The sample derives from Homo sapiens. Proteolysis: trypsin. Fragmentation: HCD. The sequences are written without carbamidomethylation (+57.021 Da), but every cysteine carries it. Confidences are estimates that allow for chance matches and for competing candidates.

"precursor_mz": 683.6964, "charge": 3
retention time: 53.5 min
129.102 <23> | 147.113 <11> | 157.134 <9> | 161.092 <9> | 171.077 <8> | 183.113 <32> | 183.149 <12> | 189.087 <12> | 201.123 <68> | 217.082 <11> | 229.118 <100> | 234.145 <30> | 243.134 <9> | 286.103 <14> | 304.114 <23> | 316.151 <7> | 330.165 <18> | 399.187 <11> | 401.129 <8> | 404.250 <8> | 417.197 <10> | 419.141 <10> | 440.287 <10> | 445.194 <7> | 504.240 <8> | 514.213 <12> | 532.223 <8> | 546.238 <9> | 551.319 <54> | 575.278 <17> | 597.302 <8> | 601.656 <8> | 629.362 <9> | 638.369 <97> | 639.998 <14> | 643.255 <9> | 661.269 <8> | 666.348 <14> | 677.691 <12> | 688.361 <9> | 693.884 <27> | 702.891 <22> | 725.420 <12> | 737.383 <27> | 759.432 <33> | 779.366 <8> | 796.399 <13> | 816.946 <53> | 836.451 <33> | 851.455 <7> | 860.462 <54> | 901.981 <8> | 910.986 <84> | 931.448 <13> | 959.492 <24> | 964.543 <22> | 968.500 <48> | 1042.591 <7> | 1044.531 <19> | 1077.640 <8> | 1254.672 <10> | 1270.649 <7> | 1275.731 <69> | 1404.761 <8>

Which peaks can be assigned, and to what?
129.102 y1-H2O | 147.113 y1 | 161.092 int(TS-CO) | 171.077 int(TS-H2O) | 189.087 int(TS) | 201.123 a2 | 217.082 int(DT) | 229.118 b2 | 234.145 y2 | 243.134 int(LE) | 286.103 int(DTS-H2O) | 304.114 int(DTS) | 316.151 int(SDL) | 330.165 b3 | 399.187 b4-H2O | 404.250 y4 | 417.197 b4 | 419.141 int(DTSD) | 440.287 int(PTLK) | 445.194 int(SDLE) | 514.213 b5-H2O | 532.223 b5 | 551.319 y5 | 629.362 y12-H2O++ | 638.369 y12++ | 666.348 y6 | 677.691 precursor-H2O+++ | 693.884 y13-H2O++ | 702.891 y13++ | 737.383 y7 | 759.432 y14++ | 816.946 y15++ | 836.451 y8 | 851.455 y16-H2O++ | 860.462 y16++ | 901.981 y17-H2O++ | 910.986 y17++ | 959.492 y18-H2O++ | 964.543 y9 | 968.500 y18++ | 1077.640 y10 | 1275.731 y12 | 1404.761 y13

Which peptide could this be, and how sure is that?
LDTSDLEPTLKVADFGLSK - very high, 99%